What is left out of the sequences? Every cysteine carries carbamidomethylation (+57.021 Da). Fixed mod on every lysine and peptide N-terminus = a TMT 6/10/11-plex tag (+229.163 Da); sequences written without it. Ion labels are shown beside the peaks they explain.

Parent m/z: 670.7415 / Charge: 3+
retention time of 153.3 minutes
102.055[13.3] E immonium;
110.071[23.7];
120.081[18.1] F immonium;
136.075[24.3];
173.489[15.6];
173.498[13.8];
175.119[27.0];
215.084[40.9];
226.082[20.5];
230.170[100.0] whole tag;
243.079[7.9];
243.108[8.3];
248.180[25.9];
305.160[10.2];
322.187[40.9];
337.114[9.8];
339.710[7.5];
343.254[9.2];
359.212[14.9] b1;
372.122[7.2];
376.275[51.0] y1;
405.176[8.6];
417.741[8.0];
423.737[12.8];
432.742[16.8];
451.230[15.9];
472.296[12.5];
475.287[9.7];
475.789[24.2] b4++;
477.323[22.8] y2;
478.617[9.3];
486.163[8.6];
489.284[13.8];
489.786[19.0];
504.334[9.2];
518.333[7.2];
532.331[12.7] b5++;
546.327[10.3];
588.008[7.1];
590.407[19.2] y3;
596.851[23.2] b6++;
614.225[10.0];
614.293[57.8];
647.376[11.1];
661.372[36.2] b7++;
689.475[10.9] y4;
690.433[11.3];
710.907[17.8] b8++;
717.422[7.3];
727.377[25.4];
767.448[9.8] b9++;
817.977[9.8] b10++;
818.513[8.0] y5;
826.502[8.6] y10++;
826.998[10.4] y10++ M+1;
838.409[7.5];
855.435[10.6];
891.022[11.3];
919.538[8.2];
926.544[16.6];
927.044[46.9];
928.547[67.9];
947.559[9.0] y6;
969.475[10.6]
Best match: EFSKLEEVLTK
Reliability: very high
Mods: only the fixed ones
Calculated monoisotopic mass: 2009.2017 Da
Error: +0.5 ppm
Explained intensity: 35%
Bonds covered: 8 of 10

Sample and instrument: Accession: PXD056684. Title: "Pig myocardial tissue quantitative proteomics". The material is from Sus scrofa domesticus. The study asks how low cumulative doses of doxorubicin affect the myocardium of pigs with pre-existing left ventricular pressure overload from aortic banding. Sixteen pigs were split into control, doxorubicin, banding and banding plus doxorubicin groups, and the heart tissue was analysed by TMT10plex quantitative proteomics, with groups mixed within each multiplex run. Recorded for this sample: strain: Large White; material: myocardial tissue. Enzyme: trypsin. The instrument in this experiment was Orbitrap Fusion; ions were fragmented by HCD.